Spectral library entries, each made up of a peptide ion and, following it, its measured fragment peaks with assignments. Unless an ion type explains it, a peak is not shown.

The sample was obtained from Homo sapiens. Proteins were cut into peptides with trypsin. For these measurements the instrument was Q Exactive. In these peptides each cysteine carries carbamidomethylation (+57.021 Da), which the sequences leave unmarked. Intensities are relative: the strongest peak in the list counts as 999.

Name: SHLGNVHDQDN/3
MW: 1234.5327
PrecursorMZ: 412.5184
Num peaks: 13
133.06 290 y1
197.10 131 a2
225.10 999 b2
253.09 147 internal HD
338.19 224 b3
373.19 39 b7²⁺
381.15 55 internal HDQ
408.20 46 internal GNVH
430.70 86 b8²⁺
494.73 50 b9²⁺
496.18 146 internal HDQD
509.24 41 b5
608.32 152 b6
Match confidence: 99%

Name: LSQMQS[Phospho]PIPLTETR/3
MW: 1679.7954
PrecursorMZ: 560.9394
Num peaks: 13
173.13 61 a2
175.12 199 y1
183.15 246 internal PI-CO
201.12 87 b2
211.14 52 internal PI
216.10 36 internal SQ
276.17 70 y2
358.70 94 y6²⁺
506.26 230 y4
619.34 194 y5
657.31 45 b6-H3PO4
699.37 41 y6-NH3
716.39 999 y6
Match confidence: 95%